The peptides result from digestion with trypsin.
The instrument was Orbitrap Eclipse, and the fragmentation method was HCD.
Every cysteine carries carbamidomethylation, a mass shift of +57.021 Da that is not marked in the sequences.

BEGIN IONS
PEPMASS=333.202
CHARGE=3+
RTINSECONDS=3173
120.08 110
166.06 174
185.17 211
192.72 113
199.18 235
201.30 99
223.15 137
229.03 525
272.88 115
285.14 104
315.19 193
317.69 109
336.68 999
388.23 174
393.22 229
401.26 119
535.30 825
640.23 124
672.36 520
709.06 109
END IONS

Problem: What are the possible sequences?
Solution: VLIHFNVR (99%)

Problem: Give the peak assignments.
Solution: 388.23 y3 | 535.30 y4 | 672.36 y5 | 336.68 y5²⁺ | 393.22 y6²⁺ | 185.17 a2 | 285.14 int(HF) | 120.08 imm. F

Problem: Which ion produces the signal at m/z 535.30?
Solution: m/z 535.30 is due to y4, that is, the last 4 residues (FNVR), charge 1+.

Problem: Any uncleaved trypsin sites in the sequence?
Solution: Count: 0.

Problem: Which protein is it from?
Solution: Pleckstrin homology domain-containing family B member 1 (PLEKHB1, Q9UF11), residues 66 to 73.